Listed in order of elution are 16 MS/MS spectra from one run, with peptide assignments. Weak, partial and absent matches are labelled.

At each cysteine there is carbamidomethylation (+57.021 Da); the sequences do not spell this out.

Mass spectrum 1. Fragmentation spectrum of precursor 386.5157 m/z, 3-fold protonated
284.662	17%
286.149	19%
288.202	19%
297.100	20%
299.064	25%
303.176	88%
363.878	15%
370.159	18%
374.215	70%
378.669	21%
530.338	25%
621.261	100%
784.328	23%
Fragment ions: y3 303.176, y4 374.215, b5 621.261, b6 784.328, y3-NH3 286.149
Suggested sequence: ARYDDYAAGR [highly likely]
PTMs: none
From protein: Fatty acid desaturase family protein (MXAN_0317, Q1DFH6)

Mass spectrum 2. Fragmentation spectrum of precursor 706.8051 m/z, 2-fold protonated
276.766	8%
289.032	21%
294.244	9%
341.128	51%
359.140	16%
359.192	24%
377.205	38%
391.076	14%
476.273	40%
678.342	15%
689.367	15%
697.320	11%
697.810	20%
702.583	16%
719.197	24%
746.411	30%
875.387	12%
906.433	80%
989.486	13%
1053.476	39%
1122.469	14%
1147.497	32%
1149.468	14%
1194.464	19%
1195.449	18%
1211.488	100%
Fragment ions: no ion series assigned
Suggested sequence: not identified

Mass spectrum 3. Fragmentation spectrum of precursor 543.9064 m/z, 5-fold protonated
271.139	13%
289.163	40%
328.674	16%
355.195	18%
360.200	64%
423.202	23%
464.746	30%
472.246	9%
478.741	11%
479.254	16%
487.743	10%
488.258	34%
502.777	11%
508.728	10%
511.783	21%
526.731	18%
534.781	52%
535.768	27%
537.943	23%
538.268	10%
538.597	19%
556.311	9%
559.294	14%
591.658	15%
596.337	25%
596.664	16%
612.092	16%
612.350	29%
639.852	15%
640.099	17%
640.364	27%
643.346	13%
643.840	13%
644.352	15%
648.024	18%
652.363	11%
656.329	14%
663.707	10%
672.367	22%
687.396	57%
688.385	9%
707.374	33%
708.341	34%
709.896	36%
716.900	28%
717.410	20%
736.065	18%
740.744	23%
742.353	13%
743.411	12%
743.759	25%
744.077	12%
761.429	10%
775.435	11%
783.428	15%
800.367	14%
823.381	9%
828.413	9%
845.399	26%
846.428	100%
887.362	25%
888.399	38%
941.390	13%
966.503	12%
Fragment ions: no ion series assigned
Suggested sequence: unidentified

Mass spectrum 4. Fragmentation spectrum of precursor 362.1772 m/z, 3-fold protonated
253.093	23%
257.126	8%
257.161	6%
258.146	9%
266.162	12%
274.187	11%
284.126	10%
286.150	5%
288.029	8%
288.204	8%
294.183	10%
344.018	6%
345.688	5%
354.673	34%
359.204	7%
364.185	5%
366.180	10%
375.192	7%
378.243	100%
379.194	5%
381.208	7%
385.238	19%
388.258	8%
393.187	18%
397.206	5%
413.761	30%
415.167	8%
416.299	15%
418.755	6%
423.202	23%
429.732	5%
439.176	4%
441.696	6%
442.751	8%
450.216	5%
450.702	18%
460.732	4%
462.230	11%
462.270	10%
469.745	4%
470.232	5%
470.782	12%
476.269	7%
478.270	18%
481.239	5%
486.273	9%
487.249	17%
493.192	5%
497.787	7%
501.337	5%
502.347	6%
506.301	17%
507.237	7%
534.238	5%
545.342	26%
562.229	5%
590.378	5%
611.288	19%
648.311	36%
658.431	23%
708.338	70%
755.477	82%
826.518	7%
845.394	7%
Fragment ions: y3 375.192, y4 462.230, y5 648.311, y6^2 393.187, y7^2 450.702, y8^2 507.237, y2-H2O 286.150, y7-H2O^2 441.696
Suggested sequence: AIDHWSAER [highly likely]
PTMs: none
From protein: Cytochrome c7-like domain-containing protein (MXAN_3023, Q1D7Z1)

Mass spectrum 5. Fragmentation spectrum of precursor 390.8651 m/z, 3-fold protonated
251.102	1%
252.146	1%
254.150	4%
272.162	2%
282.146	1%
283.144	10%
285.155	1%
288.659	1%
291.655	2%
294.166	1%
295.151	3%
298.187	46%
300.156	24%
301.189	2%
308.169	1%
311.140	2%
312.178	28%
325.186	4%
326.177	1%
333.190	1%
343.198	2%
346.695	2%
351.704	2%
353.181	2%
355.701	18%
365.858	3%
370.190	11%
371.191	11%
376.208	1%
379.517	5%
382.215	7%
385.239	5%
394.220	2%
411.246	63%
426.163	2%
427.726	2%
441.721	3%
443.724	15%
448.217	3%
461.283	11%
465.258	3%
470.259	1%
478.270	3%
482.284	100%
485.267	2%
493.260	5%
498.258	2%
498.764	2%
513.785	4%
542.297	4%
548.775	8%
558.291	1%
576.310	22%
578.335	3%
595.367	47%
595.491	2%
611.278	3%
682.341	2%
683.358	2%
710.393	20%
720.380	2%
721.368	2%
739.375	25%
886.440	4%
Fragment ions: no ion series assigned
Suggested sequence: no reliable match

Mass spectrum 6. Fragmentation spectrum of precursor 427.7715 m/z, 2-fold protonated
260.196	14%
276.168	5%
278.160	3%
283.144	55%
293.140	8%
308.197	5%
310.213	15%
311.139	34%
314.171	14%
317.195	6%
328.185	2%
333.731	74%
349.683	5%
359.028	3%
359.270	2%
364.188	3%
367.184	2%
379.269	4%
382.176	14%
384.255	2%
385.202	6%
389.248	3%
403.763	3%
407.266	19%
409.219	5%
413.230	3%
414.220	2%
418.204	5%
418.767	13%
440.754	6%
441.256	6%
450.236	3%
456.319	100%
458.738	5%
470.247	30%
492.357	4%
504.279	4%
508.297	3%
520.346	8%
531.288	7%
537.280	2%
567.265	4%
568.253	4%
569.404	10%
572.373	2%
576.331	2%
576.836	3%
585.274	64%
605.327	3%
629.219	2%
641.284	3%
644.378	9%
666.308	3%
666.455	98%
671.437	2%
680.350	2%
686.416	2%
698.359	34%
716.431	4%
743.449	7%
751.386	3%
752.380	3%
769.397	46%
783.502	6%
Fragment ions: y2 260.196, y3 359.270, y4 456.319, y5 569.404, y6 666.455, y6^2 333.731, y7^2 384.255, precursor-H2O^2 418.767, internal-PLP 308.197, internal-LPV 310.213, internal-PLPV 407.266, internal-PLPVI 520.346
Suggested sequence: STPLPVIK [highly likely]
PTMs: none
From protein: Peptidase, M13 (Neprilysin) family (MXAN_3160, Q1D7L0)

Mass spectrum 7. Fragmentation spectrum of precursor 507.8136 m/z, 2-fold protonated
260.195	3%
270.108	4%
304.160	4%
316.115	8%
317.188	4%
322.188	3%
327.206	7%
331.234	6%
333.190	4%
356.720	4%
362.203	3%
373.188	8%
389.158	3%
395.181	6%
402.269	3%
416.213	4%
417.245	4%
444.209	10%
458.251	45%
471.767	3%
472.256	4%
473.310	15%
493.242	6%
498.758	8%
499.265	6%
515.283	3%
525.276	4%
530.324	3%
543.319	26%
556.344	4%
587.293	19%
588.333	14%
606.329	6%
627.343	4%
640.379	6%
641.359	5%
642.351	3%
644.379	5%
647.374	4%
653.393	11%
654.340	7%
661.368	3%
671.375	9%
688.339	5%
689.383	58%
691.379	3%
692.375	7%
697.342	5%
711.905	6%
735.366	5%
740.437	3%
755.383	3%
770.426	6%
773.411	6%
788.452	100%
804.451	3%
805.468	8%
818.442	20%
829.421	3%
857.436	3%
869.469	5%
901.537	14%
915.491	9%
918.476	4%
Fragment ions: y6 689.383, y7 788.452, y8 901.537, y5-H2O 556.344, y6-H2O 671.375, y7-H2O 770.426
Suggested sequence: ILVDKPTTK [about even]

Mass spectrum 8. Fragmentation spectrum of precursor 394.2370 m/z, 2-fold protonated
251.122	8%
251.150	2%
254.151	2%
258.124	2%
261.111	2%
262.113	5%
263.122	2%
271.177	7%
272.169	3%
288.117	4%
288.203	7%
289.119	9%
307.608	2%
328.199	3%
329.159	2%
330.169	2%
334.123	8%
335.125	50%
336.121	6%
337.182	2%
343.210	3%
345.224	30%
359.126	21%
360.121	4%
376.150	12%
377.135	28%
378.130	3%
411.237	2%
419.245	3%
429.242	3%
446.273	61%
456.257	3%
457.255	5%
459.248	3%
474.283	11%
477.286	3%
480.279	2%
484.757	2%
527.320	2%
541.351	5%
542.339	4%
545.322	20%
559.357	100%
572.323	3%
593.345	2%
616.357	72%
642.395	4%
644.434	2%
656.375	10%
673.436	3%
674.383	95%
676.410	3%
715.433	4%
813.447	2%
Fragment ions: y2 288.203, y3 345.224, y4 446.273, y5 559.357, y6 674.383, y2-NH3 271.177, y3-NH3 328.199, y4-NH3 429.242, y5-H2O 541.351, y6-H2O 656.375
Suggested sequence: LDLTGLR [highly likely]
PTMs: none
From protein: Hydrolase, alpha/beta fold family (MXAN_0158, Q1DFY2)

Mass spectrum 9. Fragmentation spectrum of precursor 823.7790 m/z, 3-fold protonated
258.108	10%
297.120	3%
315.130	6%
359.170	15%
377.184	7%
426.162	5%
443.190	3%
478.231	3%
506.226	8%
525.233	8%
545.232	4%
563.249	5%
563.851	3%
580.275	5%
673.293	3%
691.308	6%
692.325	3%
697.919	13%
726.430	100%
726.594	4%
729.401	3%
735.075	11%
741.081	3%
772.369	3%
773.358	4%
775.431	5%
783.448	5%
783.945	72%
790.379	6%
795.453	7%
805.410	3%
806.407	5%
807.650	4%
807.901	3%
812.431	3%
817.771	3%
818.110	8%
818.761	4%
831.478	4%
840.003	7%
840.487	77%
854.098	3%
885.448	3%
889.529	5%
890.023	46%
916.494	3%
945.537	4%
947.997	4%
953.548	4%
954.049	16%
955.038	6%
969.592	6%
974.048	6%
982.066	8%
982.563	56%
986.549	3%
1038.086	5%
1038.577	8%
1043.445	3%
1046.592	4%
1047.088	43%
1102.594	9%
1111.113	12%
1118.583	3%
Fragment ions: y9 969.592, y13^2 697.919, y14^2 726.430, y15^2 783.448, y17^2 889.529, y19^2 982.066, y20^2 1046.592, b3 377.184, b4 506.226, b5 563.249, b6 691.308, b7 790.379, y16-NH3^2 831.478, y20-NH3^2 1038.086, b3-H2O 359.170, b6-H2O 673.293, b7-H2O 772.369, b8-H2O 885.448, a4 478.231, internal-QEG-H2O 297.120, internal-QEG 315.130, internal-QEGQ 443.190, y15^2 M+1 783.945, y17^2 M+1 890.023, y19^2 M+1 982.563, y20^2 M+1 1047.088
Suggested sequence: FTQEGQVLNGPATRPLAAFPVVR at M+1 [highly likely]
PTMs: none

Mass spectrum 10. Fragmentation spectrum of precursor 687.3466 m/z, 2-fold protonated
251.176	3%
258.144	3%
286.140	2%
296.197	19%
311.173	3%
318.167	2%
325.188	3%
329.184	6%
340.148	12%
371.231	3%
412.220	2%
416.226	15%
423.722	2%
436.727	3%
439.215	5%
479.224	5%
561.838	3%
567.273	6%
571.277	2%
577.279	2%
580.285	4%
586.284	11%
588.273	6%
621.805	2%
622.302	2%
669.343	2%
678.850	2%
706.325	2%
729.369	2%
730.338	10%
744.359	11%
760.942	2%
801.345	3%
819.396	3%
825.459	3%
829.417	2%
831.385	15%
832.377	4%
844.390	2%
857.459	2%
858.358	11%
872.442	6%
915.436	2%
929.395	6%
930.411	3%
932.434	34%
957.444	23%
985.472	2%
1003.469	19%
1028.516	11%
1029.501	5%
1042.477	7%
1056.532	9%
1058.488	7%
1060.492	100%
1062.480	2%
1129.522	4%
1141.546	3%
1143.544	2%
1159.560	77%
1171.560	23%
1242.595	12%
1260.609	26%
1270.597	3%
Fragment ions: y8 1003.469, y9 1060.492, y11 1260.609, b4 371.231, y5-NH3 580.285, y8-H2O 985.472, y9-H2O 1042.477, y11-H2O 1242.595, y11-H2O^2 621.805, y11-NH3^2 622.302, b3-H2O 296.197, internal-SIG 258.144
Suggested sequence: ISIGEYNFGAFR [less likely]

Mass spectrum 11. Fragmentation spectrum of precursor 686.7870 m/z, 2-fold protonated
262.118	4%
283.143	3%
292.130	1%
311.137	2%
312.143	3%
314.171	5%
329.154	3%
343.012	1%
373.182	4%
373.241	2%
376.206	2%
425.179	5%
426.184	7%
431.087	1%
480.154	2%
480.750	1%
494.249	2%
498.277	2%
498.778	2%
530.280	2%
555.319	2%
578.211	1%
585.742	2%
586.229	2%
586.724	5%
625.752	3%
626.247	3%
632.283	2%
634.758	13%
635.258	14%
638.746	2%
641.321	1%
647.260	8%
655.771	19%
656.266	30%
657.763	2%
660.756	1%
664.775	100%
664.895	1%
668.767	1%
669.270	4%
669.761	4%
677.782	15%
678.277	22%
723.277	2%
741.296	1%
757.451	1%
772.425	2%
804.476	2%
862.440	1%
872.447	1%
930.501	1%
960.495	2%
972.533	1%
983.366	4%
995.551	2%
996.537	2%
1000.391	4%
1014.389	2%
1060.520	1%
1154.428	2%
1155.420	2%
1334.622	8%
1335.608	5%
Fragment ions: no ion series assigned
Suggested sequence: none found

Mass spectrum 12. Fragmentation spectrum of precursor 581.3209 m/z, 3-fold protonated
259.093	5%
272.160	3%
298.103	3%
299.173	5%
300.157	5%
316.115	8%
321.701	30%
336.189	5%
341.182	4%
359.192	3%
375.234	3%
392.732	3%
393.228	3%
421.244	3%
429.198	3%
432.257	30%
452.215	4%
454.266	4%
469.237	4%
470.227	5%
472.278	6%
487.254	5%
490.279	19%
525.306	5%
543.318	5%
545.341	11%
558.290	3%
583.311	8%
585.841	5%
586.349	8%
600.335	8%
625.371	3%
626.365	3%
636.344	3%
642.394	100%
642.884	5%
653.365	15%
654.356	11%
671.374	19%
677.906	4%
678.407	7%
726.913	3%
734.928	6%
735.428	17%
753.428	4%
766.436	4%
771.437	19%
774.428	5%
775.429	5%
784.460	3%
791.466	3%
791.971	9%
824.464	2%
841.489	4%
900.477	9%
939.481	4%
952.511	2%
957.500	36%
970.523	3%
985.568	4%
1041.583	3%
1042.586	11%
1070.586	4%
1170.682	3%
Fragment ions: y3 375.234, y4 432.257, y5 545.341, y6 642.394, y6^2 321.701, y7 771.437, y8 900.477, y9 957.500, y10 1070.586, y14^2 734.928, b5 487.254, b6 600.335, b7 671.374, b8 784.460, b10 970.523, y6-NH3 625.371, y7-H2O 753.428, b5-H2O 469.237, b5-NH3 470.227, b6-NH3 583.311, b7-H2O 653.365, b10-H2O 952.511, internal-EE 259.093, internal-GEE-H2O 298.103, internal-LGE 300.157, internal-GEE 316.115, internal-SGTL 359.192, internal-LGEE 429.198, y14^2 M+1 735.428
Suggested sequence: QSGTLLALGEEPIGSLR at M+1 [highly likely]
PTMs: none
Likely interfering peptide: SALNALKGPLGNLPAFR [z=3] - b3 272.160, y3 393.228, y4 490.279, y7 774.428, y10 1041.583

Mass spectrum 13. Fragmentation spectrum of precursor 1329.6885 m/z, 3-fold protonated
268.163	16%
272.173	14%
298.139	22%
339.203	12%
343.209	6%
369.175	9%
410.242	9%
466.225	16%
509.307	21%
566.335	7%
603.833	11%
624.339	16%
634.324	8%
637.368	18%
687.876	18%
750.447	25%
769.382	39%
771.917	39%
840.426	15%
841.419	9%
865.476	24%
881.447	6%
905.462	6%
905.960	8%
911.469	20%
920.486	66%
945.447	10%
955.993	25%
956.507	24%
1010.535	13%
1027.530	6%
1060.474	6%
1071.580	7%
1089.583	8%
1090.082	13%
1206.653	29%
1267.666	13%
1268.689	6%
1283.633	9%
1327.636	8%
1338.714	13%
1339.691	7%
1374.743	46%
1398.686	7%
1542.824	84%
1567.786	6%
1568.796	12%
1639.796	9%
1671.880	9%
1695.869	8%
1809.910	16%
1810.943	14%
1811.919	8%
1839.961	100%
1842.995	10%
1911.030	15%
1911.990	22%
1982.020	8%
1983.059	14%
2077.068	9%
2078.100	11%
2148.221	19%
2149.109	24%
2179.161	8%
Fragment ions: no ion series assigned
Suggested sequence: no reliable match

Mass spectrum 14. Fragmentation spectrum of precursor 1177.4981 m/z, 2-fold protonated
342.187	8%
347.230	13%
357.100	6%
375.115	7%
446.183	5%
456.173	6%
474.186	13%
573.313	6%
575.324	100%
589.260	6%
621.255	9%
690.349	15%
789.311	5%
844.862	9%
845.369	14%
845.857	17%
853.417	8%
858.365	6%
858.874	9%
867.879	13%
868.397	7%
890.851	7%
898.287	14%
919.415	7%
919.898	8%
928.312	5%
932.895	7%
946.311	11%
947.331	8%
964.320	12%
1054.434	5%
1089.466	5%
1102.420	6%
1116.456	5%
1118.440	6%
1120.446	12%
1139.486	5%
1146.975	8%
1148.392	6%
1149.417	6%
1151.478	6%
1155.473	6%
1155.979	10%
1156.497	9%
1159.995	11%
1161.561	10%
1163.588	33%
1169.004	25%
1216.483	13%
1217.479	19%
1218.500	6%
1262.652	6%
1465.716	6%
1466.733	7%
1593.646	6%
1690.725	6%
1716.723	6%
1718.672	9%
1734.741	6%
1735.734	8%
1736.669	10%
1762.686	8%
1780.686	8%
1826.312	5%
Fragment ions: no ion series assigned
Suggested sequence: no peptide assigned

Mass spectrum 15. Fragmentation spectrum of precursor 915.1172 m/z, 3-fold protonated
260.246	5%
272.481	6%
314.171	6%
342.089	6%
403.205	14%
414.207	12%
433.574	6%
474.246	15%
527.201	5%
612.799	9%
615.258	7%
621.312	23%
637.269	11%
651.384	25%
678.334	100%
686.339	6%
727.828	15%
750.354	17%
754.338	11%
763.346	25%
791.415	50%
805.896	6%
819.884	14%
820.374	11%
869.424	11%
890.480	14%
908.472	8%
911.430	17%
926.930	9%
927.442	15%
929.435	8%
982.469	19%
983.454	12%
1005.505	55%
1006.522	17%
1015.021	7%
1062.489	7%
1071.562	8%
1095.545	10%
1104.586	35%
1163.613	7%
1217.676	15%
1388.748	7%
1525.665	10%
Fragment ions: no ion series assigned
Suggested sequence: unknown
Several fragments fit a peptide of similar m/z: ERQPGEDVALEDDALVDVLGFANNR [z=3] - y3 403.205, b3 414.207, y5 621.312, y6 678.334, y7 791.415, y8 890.480, y9 1005.505, b10 1095.545, y10 1104.586

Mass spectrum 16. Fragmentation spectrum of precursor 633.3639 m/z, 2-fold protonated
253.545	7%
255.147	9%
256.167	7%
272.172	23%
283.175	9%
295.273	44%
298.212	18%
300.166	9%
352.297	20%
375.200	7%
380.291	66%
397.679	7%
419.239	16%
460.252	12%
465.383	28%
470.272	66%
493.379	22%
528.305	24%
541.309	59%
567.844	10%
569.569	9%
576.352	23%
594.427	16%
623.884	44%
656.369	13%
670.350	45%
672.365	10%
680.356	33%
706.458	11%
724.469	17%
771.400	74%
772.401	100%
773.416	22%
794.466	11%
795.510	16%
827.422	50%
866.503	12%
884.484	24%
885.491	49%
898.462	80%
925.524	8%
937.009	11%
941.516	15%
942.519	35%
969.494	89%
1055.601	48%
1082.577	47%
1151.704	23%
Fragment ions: no ion series assigned
Suggested sequence: unassigned

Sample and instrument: Species: Myxococcus xanthus DK 1622. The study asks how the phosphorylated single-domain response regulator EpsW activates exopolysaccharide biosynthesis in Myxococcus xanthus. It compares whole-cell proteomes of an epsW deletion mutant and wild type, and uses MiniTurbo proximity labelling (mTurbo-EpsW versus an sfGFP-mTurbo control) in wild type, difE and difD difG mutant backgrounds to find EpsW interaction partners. Experimental condition: strain: DK1622 background; material: cells. Digestion enzyme: trypsin. The fragmentation method was HCD, and the measurements were made on Orbitrap Exploris 480.